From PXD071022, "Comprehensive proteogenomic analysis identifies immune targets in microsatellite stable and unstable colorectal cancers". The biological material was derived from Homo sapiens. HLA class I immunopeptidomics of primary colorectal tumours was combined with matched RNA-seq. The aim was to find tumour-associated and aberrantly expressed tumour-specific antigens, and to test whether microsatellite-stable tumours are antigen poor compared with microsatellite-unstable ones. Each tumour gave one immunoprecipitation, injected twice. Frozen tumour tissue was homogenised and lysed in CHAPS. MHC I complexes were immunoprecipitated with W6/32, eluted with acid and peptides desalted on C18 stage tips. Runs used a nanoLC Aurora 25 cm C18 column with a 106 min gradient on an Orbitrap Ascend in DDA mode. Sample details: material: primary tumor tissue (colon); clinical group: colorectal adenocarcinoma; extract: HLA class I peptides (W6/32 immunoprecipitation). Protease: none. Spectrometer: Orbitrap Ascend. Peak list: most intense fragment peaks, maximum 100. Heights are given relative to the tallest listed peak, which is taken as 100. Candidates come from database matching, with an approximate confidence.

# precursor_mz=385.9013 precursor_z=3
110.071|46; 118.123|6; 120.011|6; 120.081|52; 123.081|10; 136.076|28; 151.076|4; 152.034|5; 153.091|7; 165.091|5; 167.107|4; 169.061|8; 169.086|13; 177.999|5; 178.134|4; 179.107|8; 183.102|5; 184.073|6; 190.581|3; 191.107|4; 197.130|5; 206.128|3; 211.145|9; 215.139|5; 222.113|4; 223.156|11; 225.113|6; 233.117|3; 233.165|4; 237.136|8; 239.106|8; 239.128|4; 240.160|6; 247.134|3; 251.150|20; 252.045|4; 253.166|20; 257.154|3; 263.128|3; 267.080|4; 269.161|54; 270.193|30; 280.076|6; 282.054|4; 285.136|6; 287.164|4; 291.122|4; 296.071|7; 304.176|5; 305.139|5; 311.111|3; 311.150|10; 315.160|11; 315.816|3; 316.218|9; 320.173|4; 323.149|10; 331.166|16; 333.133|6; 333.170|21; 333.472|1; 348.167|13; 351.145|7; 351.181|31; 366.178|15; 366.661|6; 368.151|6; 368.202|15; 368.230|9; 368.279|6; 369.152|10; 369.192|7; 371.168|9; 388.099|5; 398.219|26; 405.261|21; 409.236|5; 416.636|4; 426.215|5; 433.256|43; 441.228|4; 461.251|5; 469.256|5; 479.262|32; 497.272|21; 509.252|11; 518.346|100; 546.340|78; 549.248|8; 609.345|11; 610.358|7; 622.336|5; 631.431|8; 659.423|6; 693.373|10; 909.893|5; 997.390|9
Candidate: LRYLLEVHL (0.99)
Mods: none
Precursor error: +0.8 ppm
Backbone bonds with an ion: 6 of 8
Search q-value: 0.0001
From protein: Protein mono-ADP-ribosyltransferase PARP3 (PARP3, Q9Y6F1)
Residues: 525-533
Residues the ladder does not order: L1-R2, H8-L9
Labelled peaks: 110.071 immonium H, 136.076 immonium Y, 251.150 y2-18, 253.166 b2-17, 269.161 y2, 270.193 b2, 348.167 EVH-18 internal, 366.178 EVH internal, 368.230 y3, 405.261 a3, 433.256 b3, 479.262 y4-18, 497.272 y4, 518.346 a4, 546.340 b4, 610.358 y5, 631.431 a5, 659.423 b5